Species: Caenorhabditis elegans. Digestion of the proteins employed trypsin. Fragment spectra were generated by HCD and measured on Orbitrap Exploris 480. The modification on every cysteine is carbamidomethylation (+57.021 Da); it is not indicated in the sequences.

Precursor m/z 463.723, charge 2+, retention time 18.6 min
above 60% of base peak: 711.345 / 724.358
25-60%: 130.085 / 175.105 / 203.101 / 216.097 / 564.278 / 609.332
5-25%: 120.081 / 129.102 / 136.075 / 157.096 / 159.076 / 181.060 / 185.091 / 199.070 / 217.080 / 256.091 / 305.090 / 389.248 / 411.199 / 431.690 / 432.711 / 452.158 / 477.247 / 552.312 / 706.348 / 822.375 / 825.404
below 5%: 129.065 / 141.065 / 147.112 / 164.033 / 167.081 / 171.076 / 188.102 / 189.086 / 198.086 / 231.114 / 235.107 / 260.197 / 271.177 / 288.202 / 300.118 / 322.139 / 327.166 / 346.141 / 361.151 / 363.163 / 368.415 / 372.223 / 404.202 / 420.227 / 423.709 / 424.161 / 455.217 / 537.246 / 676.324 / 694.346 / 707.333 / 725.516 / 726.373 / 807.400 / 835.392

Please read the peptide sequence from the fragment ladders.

The 2+ precursor at m/z 463.723 corresponds to a neutral mass of 925.431 Da.

Starting from water plus a proton (19.018), the y series reads from the C-terminus:
y1 147.112: +128.094 = K
y2 260.197: +113.085 = L/I
y3 420.227: +160.030 = C(+57.02)
y4 477.247: +57.020 = G
y5 564.278: +87.031 = S
y6 711.345: +147.067 = F
Delta (MH+ - last y): 215.09 = a gap, perhaps N + T, or Q + S

The b series is read from the N-terminus and starts from a proton (1.007):
b2 216.097: +215.090 = a gap, perhaps N + T, or Q + S
b3 363.163: +147.066 = F

Together the steps give [215.090]FSGCLK, with each open stretch written as its mass. Each L may be isoleucine.

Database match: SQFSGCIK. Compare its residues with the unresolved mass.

The gap of 215.090 is SQ, calculated 215.091.
Its calculated mass is 925.433 Da, and the precursor gives 925.431.

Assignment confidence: 0.99
Peak identities:
147.11 → y1 +K
260.20 → y2 +I
420.23 → y3 +C
477.25 → y4 +G
564.28 → y5 +S
711.35 → y6 +F
216.10 → b2 +SQ
363.16 → b3 +F
129.10 → y1-H2O
130.09 → y1-NH3
822.38 → y7-NH3
411.20 → y7-H2O²⁺
198.09 → b2-H2O
199.07 → b2-NH3
346.14 → b3-NH3
188.10 → a2
305.09 → internal SGC
452.16 → internal FSGC
120.08 → immonium F